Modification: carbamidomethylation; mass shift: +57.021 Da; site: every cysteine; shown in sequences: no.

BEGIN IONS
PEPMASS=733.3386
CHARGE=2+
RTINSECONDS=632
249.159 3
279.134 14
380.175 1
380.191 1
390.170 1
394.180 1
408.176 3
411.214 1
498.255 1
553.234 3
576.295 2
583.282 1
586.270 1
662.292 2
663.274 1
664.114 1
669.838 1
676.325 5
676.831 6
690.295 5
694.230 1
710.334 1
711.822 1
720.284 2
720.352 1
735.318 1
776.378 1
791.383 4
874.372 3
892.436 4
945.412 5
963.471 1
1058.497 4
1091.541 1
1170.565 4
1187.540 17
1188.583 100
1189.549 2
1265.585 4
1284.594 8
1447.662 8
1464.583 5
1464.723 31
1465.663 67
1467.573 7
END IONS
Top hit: AETHNHPSAIEPY
Reliability: 0.99
Runners-up: nothing close
Monoisotopic mass: 1464.6634 Da; Share of listed intensity explained: 41%; Backbone bonds with an ion: 9 of 12; Peptide ends: one end was not made by the enzyme; Order not shown by the fragments: A1-E2, T3-N5
Annotation: 279.134 -> y2; 390.170 -> y3-H2O; 394.180 -> b7(2+); 408.176 -> y3; 498.255 -> int. PSAIE; 553.234 -> b5; 690.295 -> b6; 776.378 -> y7; 874.372 -> b8; 945.412 -> b9; 1058.497 -> b10; 1187.540 -> b11; 1265.585 -> y11; 1284.594 -> b12; 1465.663 -> precursor

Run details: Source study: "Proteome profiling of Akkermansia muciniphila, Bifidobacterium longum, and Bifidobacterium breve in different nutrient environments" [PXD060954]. The sample was taken from Akkermansia muciniphila ATCC BAA-835. The sample: strain: ATCC BAA-835; treatment: monoculture; medium: BHI base medium; material: cell pellet; time: 24 h. The sample was digested using trypsin. Acquisition instrument: timsTOF Pro.